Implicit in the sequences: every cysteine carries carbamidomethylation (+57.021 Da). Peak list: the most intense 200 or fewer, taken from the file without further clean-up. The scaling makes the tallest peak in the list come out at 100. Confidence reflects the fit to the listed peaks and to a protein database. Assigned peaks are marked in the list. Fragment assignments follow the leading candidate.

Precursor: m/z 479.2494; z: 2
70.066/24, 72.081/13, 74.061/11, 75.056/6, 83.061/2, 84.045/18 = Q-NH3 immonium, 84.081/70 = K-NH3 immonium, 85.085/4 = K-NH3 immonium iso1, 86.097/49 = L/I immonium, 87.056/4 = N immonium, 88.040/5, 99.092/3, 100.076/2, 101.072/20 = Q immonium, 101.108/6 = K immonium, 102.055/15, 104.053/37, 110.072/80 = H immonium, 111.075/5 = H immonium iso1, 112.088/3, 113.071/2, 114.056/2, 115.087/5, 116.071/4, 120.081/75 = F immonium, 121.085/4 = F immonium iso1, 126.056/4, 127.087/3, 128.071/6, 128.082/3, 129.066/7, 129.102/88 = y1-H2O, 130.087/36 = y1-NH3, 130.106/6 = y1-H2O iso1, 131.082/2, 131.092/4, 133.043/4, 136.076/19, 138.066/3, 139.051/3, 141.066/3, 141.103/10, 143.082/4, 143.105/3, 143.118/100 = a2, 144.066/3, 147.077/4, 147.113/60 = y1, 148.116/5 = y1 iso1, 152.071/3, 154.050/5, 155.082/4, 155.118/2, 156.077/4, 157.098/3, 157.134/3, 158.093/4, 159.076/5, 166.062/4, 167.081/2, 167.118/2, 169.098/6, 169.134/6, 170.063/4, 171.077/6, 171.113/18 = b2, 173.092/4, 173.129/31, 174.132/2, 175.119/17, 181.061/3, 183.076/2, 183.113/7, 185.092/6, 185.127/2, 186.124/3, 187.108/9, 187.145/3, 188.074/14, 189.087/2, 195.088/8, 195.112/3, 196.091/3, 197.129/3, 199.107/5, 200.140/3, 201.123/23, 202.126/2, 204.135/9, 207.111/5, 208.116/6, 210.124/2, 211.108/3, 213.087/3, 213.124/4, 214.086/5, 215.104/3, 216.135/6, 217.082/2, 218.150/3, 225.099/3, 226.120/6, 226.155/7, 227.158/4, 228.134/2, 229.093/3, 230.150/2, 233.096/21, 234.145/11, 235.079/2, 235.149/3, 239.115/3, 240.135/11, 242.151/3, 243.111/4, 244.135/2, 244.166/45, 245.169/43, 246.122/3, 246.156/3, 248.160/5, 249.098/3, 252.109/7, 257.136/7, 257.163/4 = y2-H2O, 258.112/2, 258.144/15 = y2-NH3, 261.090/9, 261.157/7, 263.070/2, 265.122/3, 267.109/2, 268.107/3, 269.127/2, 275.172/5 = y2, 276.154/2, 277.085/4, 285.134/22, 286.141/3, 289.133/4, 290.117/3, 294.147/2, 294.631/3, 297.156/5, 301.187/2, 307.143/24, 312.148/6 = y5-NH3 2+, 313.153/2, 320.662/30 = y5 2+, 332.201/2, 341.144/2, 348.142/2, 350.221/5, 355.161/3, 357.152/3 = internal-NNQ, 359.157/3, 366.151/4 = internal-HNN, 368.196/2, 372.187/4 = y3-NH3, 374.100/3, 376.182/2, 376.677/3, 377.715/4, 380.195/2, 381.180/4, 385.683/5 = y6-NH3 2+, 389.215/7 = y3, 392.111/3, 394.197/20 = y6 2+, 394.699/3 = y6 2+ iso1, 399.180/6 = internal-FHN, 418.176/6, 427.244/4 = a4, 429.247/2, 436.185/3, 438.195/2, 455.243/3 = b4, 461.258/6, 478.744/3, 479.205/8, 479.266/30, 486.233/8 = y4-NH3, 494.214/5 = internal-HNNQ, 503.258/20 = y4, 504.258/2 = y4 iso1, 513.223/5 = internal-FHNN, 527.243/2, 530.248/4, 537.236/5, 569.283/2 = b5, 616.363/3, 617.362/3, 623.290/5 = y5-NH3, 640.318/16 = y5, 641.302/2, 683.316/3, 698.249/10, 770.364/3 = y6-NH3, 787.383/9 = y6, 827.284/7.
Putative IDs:
  GIFHNNQK | 99%
Modifications: none
Monoisotopic mass: 956.4828 Da
Mass error: +1.5 ppm
Cleavages seen: 6 of 7
Protein match: Probable arginine kinase F46H5.3 (F46H5.3, Q10454)
Residues: 250-257
Organism: Caenorhabditis elegans
Measured neutral mass: 956.484 Da
Order taken from the database: G1-I2

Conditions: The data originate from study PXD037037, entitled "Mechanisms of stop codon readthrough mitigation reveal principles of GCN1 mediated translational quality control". Species listed for the study: Caenorhabditis elegans and Homo sapiens. Peptides were produced with trypsin as the protease. The instrument in this experiment was Q Exactive HF; ions were fragmented by HCD.